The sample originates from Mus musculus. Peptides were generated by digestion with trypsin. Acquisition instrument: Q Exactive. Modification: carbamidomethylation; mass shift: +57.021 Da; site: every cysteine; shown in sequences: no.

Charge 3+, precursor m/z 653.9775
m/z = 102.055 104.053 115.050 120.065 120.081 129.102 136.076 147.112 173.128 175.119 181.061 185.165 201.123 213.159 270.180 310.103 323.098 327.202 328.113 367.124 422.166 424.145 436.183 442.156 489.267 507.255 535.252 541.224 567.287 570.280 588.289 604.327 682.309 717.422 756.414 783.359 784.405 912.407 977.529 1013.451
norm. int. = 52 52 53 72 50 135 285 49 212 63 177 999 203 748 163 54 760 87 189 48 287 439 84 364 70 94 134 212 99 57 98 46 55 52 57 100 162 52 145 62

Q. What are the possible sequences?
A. RSWASPVYTETDGTFSR [very strong]

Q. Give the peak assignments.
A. 102.055 is E immonium; 120.081 is F immonium; 136.076 is Y immonium; 175.119 is y1; 567.287 is y5; 570.280 is b5-H2O; 588.289 is b5; 682.309 is y6; 756.414 is a7; 783.359 is y7; 784.405 is b7; 912.407 is y8; 1013.451 is y9

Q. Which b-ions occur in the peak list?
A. b5 and b7.

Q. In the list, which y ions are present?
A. y1, y5, y6, y7, y8 and y9.

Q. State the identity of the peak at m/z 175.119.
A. m/z 175.119 is identified as y1, representing the last residue (R), charge 1+.

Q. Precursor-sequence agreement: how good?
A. The error is -0.8 ppm, given a calculated m/z of 653.9780.